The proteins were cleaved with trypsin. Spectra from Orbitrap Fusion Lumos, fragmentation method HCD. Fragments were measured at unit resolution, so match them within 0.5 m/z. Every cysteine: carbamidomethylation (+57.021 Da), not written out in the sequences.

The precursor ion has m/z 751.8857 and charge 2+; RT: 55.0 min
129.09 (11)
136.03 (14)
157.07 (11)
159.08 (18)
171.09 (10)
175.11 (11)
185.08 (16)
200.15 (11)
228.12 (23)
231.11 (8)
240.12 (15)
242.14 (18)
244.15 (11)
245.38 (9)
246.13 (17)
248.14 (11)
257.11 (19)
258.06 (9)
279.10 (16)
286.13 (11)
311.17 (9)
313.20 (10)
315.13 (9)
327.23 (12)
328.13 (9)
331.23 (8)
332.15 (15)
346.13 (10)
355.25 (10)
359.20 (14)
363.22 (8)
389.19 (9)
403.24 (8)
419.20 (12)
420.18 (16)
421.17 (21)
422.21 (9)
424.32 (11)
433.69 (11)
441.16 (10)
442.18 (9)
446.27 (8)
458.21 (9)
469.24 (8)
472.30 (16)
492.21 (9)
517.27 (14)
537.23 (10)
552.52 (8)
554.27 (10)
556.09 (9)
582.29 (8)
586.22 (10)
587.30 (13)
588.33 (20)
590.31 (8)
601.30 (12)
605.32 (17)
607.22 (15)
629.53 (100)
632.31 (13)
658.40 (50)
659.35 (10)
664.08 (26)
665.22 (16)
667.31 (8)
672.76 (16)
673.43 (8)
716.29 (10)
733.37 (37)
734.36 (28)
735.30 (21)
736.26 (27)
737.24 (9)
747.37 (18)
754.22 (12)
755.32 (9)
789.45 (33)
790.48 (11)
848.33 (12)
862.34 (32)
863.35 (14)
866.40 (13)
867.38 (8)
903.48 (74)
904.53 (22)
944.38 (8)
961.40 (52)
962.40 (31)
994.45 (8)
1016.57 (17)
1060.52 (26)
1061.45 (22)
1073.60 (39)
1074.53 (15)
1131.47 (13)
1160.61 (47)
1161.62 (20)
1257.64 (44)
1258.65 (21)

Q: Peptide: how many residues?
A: 15 residues long.

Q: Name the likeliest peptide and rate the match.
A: GTSPSGLNMGELIAR, very strong

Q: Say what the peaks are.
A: y(12)++ (629.53) | y(8) (903.48) | y(6) (658.40) | y(11) (1160.61) | y(12) (1257.64) | y(10) (1073.60) | y(7) (789.45) | b(3)-H2O or y(2)-H2O (228.12) | y(8) iso1 (904.53) | y(12) iso1 (1258.65) | y(11) iso1 (1161.62) | b(2) (159.08) | b(3) or y(2) (246.13) | y(9) (1016.57) | y(4) (472.30) | y(10) iso1 (1074.53) | y(3) (359.20) | y(5) (601.30) | y(1) (175.11) | y(7) iso1 (790.48) | y(6) iso1 (659.35) | a(4) (315.13) | b(6)-H2O (469.24) | b(7)-H2O (582.29)

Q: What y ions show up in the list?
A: y1, y3, y4, y5, y6, y7, y8, y9, y10, y11 and y12.

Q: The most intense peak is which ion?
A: It is y(12)++ at m/z 629.53: the last 12 residues (PSGLNMGELIAR), charge 2+.

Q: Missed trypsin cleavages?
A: Missed cleavages: none.

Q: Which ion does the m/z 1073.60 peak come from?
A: At m/z 1073.60: y(10), corresponding to the last 10 residues (GLNMGELIAR), charge 1+.